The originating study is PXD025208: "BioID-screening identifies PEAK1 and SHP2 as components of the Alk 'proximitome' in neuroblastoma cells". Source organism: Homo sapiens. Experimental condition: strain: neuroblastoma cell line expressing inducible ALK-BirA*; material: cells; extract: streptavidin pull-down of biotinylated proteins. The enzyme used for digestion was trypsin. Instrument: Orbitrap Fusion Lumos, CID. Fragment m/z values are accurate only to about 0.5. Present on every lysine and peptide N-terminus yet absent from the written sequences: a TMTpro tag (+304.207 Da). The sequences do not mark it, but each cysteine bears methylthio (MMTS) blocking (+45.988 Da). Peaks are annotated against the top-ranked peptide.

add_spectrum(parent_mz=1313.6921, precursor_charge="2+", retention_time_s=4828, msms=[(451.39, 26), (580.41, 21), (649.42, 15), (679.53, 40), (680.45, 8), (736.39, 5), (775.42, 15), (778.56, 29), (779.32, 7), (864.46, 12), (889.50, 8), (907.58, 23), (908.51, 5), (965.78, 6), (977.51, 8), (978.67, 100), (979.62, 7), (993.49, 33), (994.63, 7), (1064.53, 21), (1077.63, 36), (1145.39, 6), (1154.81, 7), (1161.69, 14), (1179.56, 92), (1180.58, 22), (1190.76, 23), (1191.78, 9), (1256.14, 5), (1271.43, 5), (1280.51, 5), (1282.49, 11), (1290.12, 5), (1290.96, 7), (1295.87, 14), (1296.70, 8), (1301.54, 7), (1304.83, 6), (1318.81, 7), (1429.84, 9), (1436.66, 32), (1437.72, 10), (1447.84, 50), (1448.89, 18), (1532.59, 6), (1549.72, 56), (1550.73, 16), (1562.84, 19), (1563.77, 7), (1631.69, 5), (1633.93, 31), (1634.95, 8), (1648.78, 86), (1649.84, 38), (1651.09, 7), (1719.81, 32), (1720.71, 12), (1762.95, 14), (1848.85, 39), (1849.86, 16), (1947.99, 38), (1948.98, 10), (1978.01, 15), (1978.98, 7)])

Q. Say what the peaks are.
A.
- y1 +K, 451.39
- y2 +E, 580.41
- y3 +V, 679.53
- y4 +V, 778.56
- y5 +E, 907.58
- y6 +A, 978.67
- y7 +V, 1077.63
- y8 +L, 1190.76
- y9 +Q, 1318.81
- y10 +E, 1447.84
- y11 +D, 1562.84
- y12 +A, 1633.93
- y13 +E, 1762.95
- y15 +SQ, 1978.01
- b3 +SQE, 649.42
- b4 +S, 736.39
- b5 +Q, 864.46
- b6 +E, 993.49
- b7 +A, 1064.53
- b8 +D, 1179.56
- b10 +EQ, 1436.66
- b11 +L, 1549.72
- b12 +V, 1648.78
- b13 +A, 1719.81
- b14 +E, 1848.85
- b15 +V, 1947.99
- y5-H2O, 889.50
- y10-H2O, 1429.84
- b8-H2O, 1161.69
- b11-NH3, 1532.59
- b12-NH3, 1631.69
- a9, 1280.51
- parent-H2O++, 1304.83
- y3 iso1, 680.45
- y5 iso1, 908.51
- y6 iso1, 979.62
- b6 iso1, 994.63
- b8 iso1, 1180.58
- y8 iso1, 1191.78
- b10 iso1, 1437.72
- y10 iso1, 1448.89
- b11 iso1, 1550.73
- y11 iso1, 1563.77
- y12 iso1, 1634.95
- b12 iso1, 1649.84
- b13 iso1, 1720.71
- b14 iso1, 1849.86
- b15 iso1, 1948.98
- y15 iso1, 1978.98

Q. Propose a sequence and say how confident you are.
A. SQESQEADEQLVAEVVEK
Chance of being right: 0.99

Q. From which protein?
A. Transforming acidic coiled-coil-containing protein 1 (TACC1, O75410), residues 91 to 108.